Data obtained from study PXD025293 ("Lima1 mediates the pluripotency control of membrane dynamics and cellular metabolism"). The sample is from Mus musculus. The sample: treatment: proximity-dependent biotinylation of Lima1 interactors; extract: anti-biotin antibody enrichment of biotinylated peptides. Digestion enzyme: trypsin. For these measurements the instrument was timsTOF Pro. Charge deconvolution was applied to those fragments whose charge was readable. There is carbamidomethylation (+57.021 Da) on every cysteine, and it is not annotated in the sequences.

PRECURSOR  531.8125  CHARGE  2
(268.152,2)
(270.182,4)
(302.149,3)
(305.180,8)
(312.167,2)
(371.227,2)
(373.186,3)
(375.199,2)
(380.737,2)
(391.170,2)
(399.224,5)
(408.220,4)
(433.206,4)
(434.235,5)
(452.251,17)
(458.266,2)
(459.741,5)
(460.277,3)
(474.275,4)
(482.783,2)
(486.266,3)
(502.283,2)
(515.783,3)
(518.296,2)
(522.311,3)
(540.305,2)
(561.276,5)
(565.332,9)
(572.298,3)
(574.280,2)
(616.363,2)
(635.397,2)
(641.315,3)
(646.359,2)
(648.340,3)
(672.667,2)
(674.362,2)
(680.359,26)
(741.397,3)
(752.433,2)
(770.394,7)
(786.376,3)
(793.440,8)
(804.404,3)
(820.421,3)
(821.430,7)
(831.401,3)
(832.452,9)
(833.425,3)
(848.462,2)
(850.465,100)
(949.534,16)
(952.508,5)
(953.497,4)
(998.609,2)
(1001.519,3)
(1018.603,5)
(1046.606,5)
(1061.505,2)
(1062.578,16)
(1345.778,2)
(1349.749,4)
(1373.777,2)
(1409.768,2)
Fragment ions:
y3 305.180
y4 452.251
y5 565.332
y6 680.359
y7 793.440
y8 850.465
y9 949.534
b3 270.182
y4-H2O 434.235
y8-H2O 832.452
y8-NH3 833.425
int GIDI 399.224
Peptide call: LVGIDIFTGK - very high
Modified residues: none
Chemical formula: C50H83N11O14
Calculated monoisotopic mass: 1061.6121 Da
Precursor mass error: -1.6 ppm
Explained intensity: 55%
Bond coverage: 7 of 9
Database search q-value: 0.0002
Precursor neutral mass: 1061.610 Da
Residues whose order the peaks leave open: T8-K10